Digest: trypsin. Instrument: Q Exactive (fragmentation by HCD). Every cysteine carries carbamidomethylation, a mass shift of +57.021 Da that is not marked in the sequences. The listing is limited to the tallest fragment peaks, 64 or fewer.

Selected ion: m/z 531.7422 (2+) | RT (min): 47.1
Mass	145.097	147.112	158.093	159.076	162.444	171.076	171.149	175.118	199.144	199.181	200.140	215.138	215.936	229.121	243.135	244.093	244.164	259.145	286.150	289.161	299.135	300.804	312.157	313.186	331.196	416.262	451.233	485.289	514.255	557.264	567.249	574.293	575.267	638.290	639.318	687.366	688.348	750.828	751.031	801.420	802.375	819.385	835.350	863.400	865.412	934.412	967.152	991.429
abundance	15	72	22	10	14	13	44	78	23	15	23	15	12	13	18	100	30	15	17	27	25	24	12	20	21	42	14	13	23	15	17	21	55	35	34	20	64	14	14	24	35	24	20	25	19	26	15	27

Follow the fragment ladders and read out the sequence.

Precursor m/z = 531.7422, charge = 2+, neutral mass = 1061.470 Da.

y ladder, starting at 19.018 for water plus a proton, read from the C-terminus:
y1 147.112: +128.094 = K
y2 244.164: +97.052 = P
y3 331.196: +87.032 = S
y5 575.267: +244.071 = a mass that would fit D + E, or M(+15.99) + P
y6 688.348: +113.081 = L/I
y7 819.385: +131.037 = M
y8 934.412: +115.027 = D
y9 991.429: +57.017 = G
Difference between MH+ and the last y ion: 71.05 = A

Combined: AGDML[gap 244.071]SPK. These steps give only the mass of each gap. L is written for L/I.

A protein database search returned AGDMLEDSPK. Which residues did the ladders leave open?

- ED: calculated 244.070, observed 244.071
Total: 1061.470 Da calculated, 1061.470 Da from the precursor.

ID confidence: 99%
Peaks accounted for: 147.11 [y_1+] | 244.16 [y_2+] | 331.20 [y_3+] | 575.27 [y_5+] | 688.35 [y_6+] | 819.39 [y_7+] | 934.41 [y_8+] | 991.43 [y_9+] | 244.09 [b_3+] | 313.19 [y_3-H2O+] | 557.26 [y_5-H2O+]